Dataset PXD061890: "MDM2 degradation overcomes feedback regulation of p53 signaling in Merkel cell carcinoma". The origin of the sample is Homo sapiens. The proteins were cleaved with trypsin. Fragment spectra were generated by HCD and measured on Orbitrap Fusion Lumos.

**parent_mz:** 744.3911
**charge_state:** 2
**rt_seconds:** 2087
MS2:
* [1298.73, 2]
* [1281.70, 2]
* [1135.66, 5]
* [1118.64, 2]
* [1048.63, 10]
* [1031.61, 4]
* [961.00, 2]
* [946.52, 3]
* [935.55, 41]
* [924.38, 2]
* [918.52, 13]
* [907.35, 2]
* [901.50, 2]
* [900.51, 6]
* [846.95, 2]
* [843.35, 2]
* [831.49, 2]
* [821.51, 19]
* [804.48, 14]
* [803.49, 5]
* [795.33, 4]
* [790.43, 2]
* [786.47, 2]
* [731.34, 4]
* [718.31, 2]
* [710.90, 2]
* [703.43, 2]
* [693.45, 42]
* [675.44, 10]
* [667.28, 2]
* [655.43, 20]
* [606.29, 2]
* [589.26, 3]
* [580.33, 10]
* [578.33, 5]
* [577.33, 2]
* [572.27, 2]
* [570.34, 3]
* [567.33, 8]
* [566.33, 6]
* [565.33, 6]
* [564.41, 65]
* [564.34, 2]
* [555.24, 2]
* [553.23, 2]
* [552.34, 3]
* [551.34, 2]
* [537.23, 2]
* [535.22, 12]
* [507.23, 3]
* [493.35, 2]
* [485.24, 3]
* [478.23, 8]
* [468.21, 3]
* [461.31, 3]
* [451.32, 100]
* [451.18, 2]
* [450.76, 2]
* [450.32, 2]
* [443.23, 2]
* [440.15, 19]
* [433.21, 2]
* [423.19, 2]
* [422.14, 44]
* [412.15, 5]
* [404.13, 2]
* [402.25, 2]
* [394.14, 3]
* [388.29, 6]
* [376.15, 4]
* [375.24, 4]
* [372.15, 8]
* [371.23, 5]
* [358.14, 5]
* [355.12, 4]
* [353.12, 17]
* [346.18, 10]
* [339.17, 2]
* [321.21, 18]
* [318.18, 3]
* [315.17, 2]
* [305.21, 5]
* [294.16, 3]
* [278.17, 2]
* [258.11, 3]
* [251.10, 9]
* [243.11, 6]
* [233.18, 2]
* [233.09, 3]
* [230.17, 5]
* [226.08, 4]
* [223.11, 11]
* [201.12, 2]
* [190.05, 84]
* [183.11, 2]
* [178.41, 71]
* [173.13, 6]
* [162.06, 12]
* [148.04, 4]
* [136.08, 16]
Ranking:
#1 [+42.0106]-M[+15.9949]YSLNQEIK[+304.2071]	high
Modified residues: acetylation on the N-terminus, oxidation on M1 and a TMTpro tag on K9 | Calculated monoisotopic mass: 1486.7662 Da | Intensity explained: 69% | From protein: Dual specificity protein phosphatase 19 (DUSP19, Q8WTR2) | Observed mass: 1486.768 Da | Order taken from the database: none
Matched peaks: 451.32 -> y1, 190.05 -> b1, 564.41 -> y2, 422.14 -> b3-H2O, 693.45 -> y3, 935.55 -> y5, 440.15 -> b3, 821.51 -> y4, 353.12 -> b2, 136.08 -> imm. Y, 804.48 -> y4-NH3, 918.52 -> y5-NH3, 162.06 -> a1, 535.22 -> b4-H2O, 223.11 -> internal YS-CO, 1048.63 -> y6, 675.44 -> y3-H2O, 251.10 -> internal YS, 372.15 -> internal NQE, 478.23 -> internal YSLN, 243.11 -> internal NQ, 173.13 -> internal SL-CO, 1135.66 -> y7, 305.21 -> whole tag, 803.49 -> y4-H2O, 412.15 -> a3, 795.33 -> b6, 376.15 -> b3-CH4SO, 1031.61 -> y6-NH3, 731.34 -> b6-CH4SO, 233.09 -> internal YS-H2O, 485.24 -> internal LNQE, 258.11 -> internal QE, 402.25 -> y4-H2O(2+), 1281.70 -> y8-NH3, 1298.73 -> y8, 443.23 -> internal SLNQ, 315.17 -> internal SLN, 1118.64 -> y7-NH3, 553.23 -> b4, 924.38 -> b7, 907.35 -> b7-NH3, 201.12 -> internal SL, 183.11 -> internal SL-H2O, 667.28 -> b5